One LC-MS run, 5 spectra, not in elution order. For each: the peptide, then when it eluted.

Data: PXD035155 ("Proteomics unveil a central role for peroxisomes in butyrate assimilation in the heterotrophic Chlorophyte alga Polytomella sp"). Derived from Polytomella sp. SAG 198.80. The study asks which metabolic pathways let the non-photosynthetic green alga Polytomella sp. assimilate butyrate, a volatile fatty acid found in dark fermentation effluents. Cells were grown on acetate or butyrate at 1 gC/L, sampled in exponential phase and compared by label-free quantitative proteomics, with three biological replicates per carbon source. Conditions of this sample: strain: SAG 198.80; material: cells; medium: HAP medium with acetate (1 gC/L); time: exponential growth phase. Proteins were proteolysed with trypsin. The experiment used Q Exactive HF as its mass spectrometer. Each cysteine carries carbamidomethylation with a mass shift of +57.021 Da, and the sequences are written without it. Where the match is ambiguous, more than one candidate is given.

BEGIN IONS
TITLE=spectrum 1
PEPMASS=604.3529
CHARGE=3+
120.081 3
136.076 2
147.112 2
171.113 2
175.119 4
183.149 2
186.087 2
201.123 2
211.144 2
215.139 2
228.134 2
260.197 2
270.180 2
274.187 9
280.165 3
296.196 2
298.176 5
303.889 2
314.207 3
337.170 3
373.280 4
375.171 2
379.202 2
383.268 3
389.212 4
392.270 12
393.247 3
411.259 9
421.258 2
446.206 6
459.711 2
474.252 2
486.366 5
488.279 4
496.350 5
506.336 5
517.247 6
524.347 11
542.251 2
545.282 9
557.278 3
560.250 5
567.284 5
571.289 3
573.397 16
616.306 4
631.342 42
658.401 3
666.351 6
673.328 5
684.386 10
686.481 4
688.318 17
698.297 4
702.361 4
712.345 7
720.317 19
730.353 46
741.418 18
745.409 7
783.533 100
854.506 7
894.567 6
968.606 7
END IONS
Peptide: VAVM[Oxidation]GAAGGIGQPLSLLLK, 0.99
Marked peaks: 147.11 is y1 | 171.11 is b2 | 183.15 is internal PL-CO | 186.09 is internal GQ | 201.12 is internal LS | 211.14 is internal PL | 228.13 is internal GGI | 260.20 is y2 | 270.18 is b3 | 280.17 is internal PLS-H2O | 296.20 is internal LSL-H2O | 298.18 is internal PLS | 314.21 is internal LSL | 373.28 is y3 | 375.17 is internal AVM[Oxidation]G | 383.27 is y7-H2O^2 | 392.27 is y7^2 | 411.26 is internal PLSL | 486.37 is y4 | 524.35 is internal PLSLL | 573.40 is y5 | 616.31 is b7 | 673.33 is b8 | 686.48 is y6 | 702.36 is a9 | 712.35 is b9-H2O | 730.35 is b9 | 783.53 is y7 | 894.57 is y8-NH3 | 968.61 is y9
tR = 52.3 min

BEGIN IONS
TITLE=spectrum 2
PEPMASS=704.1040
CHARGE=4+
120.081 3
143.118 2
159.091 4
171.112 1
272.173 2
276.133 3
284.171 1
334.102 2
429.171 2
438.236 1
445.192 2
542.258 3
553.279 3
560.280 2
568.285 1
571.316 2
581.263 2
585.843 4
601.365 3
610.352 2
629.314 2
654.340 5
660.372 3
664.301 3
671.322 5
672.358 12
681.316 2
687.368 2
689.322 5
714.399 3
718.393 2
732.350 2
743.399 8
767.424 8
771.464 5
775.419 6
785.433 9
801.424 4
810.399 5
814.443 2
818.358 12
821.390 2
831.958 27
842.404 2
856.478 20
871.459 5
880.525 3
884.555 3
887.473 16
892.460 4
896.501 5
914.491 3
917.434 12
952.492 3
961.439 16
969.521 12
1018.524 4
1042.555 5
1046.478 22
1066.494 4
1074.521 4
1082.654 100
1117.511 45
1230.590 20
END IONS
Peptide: KVVDETIAWIDANQLAEVEEFEHK, 0.99
Marked peaks: 120.08 is imm F | 159.09 is imm W | 284.17 is y2 | 429.17 is internal DANQ | 445.19 is internal VDET | 560.28 is y4 | 571.32 is b5 | 654.34 is b6-H2O | 671.32 is y5-H2O | 672.36 is b6 | 689.32 is y5 | 767.42 is b7-H2O | 785.43 is b7 | 818.36 is y6 | 856.48 is b8 | 917.43 is y7 | 1042.56 is b9 | 1046.48 is y8 | 1117.51 is y9 | 1230.59 is y10
Probable co-eluting peptide: AVFQLNDTHPTIAVAELLR, 3+, precursor 703.39. Ions: 171.11 is b2 | 601.37 is y5 | 771.46 is y7 | 884.56 is y8 | 1082.65 is y10
tR = 49.2 min

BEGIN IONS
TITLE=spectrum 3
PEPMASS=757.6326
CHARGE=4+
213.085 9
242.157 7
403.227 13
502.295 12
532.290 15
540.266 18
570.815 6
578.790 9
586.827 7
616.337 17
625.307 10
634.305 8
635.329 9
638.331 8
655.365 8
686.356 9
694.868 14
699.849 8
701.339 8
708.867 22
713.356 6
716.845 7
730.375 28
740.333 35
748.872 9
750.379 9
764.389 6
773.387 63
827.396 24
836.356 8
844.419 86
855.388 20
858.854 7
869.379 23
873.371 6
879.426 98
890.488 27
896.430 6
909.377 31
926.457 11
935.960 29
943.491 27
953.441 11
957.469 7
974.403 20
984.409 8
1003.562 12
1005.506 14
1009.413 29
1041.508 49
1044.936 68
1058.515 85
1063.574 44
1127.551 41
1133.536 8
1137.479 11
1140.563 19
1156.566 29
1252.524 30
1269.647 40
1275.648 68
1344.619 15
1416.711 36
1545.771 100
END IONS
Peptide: VALKNEKEEDLFEPDLVDVNNNVNAAK, 0.99
Marked peaks: 213.09 is internal PD | 403.23 is y4 | 502.30 is y5 | 578.79 is b10^2 | 616.34 is y6 | 635.33 is b11^2 | 655.37 is b6 | 699.85 is b12-H2O^2 | 708.87 is b12^2 | 713.36 is y7-NH3 | 730.38 is y7 | 764.39 is b13-H2O^2 | 773.39 is b13^2 | 827.40 is y8-NH3 | 844.42 is y8 | 879.43 is b15^2 | 926.46 is y9-NH3 | 935.96 is b16^2 | 943.49 is y9 | 1058.52 is y10 | 1140.56 is y11-NH3 | 1156.57 is b10 | 1269.65 is b11 | 1416.71 is b12 | 1545.77 is b13
tR = 32.1 min

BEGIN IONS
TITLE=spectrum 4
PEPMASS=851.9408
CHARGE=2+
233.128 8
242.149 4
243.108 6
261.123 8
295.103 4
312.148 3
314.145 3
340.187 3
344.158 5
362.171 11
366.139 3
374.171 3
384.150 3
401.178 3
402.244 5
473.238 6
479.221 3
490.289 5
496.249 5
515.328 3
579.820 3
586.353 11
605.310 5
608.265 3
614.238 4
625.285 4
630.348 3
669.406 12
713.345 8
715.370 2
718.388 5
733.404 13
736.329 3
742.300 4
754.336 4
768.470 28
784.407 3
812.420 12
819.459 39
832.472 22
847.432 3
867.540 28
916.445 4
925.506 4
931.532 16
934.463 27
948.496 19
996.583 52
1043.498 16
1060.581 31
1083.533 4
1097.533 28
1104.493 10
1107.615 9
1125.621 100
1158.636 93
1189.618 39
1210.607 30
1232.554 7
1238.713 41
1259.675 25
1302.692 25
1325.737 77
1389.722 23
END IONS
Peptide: AGNASLEEVVM[Oxidation]AINLR, 0.99
Marked peaks: 243.11 is b3 | 314.15 is b4 | 384.15 is b5-NH3 | 401.18 is b5 | 402.24 is y3 | 496.25 is b6-H2O | 515.33 is y4 | 625.29 is b7-H2O | 669.41 is y6-CH4SO | 733.40 is y6 | 754.34 is b8-H2O | 768.47 is y7-CH4SO | 832.47 is y7 | 867.54 is y8-CH4SO | 931.53 is y8 | 996.58 is y9-CH4SO | 1060.58 is y9 | 1125.62 is y10-CH4SO | 1189.62 is y10 | 1238.71 is y11-CH4SO | 1302.69 is y11 | 1325.74 is y12-CH4SO | 1389.72 is y12
tR = 50.6 min

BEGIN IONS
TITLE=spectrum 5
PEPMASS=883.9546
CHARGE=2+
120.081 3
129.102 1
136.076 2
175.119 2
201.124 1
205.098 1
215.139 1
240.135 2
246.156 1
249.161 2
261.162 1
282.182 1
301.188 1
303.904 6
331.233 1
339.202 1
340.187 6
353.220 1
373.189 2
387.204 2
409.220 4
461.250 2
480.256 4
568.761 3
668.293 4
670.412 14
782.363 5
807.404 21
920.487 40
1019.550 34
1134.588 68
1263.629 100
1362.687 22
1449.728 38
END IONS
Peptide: FGLSVEDVLNNVAYAR, 0.99
Marked peaks: 120.08 is imm F | 136.08 is imm Y | 175.12 is y1 | 201.12 is internal LS | 205.10 is b2 | 246.16 is y2 | 387.20 is b4-H2O | 409.22 is y3 | 480.26 is y4 | 807.40 is y7 | 920.49 is y8 | 1019.55 is y9 | 1134.59 is y10 | 1263.63 is y11 | 1362.69 is y12 | 1449.73 is y13
tR = 56.1 min